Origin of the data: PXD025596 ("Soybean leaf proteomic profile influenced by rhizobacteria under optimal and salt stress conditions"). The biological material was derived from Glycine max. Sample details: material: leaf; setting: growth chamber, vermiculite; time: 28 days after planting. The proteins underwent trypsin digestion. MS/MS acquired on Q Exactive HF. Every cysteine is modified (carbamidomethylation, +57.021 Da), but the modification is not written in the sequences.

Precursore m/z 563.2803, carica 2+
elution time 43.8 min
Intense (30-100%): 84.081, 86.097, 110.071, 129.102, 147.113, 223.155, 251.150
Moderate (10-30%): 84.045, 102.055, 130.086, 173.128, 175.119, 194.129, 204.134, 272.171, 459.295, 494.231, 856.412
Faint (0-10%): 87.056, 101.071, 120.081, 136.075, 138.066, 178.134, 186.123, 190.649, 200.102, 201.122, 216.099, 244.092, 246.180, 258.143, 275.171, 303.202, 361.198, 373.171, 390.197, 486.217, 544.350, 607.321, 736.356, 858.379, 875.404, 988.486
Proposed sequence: HLQDLENEK, 0.99
Mods: none; Chemical formula: C47H76N14O18; Explained intensity: 76%; Cleavages seen: 6 of 8; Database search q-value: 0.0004; Precursor neutral mass: 1124.546 Da; Order not fixed by the main ion series: Q3-D4, N7-E8
Peak assignments: y(1) 147.113, y(3) 390.197, y(7) 875.404, y(8) 988.486, b(2) 251.150, b(4) 494.231, b(5) 607.321, b(6) 736.356, y(1)-H2O 129.102, y(1)-NH3 130.086, y(2)-H2O 258.143, y(3)-NH3 373.171, y(7)-NH3 858.379, b(3)-H2O 361.198, a(2) 223.155, int QD 244.092, int QDLE 486.217, E-H2O immonium 84.045, K-NH3 immonium 84.081, L/I immonium 86.097, N immonium 87.056, Q immonium 101.071, E immonium 102.055, H immonium 110.071